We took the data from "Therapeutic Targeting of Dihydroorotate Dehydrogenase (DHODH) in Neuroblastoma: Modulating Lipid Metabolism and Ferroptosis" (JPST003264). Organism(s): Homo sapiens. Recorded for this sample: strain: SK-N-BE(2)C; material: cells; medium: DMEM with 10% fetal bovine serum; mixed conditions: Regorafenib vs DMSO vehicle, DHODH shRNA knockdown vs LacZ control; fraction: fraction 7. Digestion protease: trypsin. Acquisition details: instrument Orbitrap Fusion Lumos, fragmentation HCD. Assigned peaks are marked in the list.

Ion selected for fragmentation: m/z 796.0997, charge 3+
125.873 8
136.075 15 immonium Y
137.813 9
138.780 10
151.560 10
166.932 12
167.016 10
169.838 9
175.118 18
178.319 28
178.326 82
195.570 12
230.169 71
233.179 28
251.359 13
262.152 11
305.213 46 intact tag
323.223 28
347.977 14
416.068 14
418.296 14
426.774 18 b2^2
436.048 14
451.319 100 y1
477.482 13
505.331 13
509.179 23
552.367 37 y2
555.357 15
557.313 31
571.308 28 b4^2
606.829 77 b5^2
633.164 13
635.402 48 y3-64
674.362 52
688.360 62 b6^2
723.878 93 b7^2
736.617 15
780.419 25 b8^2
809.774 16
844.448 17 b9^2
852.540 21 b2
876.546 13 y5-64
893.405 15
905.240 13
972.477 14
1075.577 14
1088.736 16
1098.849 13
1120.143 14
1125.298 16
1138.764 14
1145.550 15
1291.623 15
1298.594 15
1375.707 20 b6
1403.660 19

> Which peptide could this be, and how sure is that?
[+304.2071]-K[+304.2071]DC[+57.0215]EAYALQM[+15.9949]TK[+304.2071]
Confidence: 0.99
Other candidates: none close

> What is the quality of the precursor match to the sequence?
m/z calculated: 796.1024. Resulting error: -3.4 ppm.

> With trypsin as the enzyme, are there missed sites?
1 missed, following K1.

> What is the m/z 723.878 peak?
The peak at m/z 723.878 belongs to b7^2, i.e. the first 7 residues (KDCEAYA), charge 2+.

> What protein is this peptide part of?
Exosome RNA helicase MTR4 (MTREX, P42285), residues 397 to 408.